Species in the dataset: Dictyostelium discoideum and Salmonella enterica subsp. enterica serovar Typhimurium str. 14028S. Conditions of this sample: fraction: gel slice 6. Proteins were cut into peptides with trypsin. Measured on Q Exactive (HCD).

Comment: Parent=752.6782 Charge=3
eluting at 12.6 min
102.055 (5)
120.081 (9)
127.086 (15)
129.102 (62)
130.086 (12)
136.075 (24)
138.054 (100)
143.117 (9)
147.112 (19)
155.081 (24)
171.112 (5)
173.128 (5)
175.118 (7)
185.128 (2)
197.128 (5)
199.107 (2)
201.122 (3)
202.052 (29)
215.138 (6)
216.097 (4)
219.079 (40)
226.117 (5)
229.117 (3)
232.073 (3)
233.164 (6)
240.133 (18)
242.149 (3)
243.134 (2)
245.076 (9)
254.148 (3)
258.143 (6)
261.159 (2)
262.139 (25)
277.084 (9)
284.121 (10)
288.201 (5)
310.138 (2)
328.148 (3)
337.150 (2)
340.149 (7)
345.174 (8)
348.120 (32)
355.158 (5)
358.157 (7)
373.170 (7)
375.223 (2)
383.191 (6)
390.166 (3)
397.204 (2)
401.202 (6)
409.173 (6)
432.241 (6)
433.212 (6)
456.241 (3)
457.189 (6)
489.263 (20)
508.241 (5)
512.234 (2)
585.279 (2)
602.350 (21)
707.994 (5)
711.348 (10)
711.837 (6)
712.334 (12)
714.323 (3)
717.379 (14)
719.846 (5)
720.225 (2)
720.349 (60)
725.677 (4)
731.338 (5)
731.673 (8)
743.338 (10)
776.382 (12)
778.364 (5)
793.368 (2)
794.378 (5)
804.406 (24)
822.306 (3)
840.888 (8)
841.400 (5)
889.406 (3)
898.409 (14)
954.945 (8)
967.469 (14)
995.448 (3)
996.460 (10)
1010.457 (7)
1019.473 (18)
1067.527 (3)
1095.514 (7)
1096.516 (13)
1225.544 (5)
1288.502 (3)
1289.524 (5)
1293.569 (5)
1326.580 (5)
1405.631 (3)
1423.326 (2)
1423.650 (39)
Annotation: 147.112 = y1 +K, 262.139 = y2 +D, 375.223 = y3 +L, 432.241 = y4 +G, 489.263 = y5 +G, 602.350 = y6 +I, 717.379 = y7 +D, 804.406 = y8 +S, 967.469 = y9 +Y, 1096.516 = y10 +E, 1225.544 = y11 +E, 1326.580 = y12 +T, 1423.650 = y13 +P, 712.334 = y13++, 776.382 = y14++ +K, 840.888 = y15++ +E, 898.409 = y16++ +D, 954.945 = y17++ +I, 1019.473 = y18++ +E, 219.079 = b2 +AM(ox), 348.120 = b3 +E, 129.102 = y1-H2O, 130.086 = y1-NH3, 1405.631 = y13-H2O, 889.406 = y16-H2O++, 1010.457 = y18-H2O++, 155.081 = b2-CH4SO, 284.121 = b3-CH4SO, 397.204 = b4-CH4SO, 512.234 = b5-CH4SO, 731.338 = prec-CH4SO+++, 310.138 = int. PTE-H2O, 328.148 = int. PTE, 340.149 = int. EID-H2O, 355.158 = int. DEK-H2O, 358.157 = int. EID, 373.170 = int. DEK, 390.166 = int. M(ox)EI, 456.241 = int. EKPT, 457.189 = int. PTEE, 102.055 = E immonium, 136.075 = Y immonium, 731.673 = prec-CH4SO+++ M+1
Shortlist:
1. AM(ox)EIDEKPTEEYSDIGGLDK (prob. 99%)
Molecular formula: C95H150N22O39S
Intensity explained: 54%
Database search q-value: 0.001
Source protein: 26S proteasome regulatory subunit 6A homolog (psmC3, Q54PN7)
Protein positions: 156-175
Taxon: Dictyostelium discoideum
Precursor neutral mass: 2255.013 Da
Order not fixed by the main ion series: A1-M2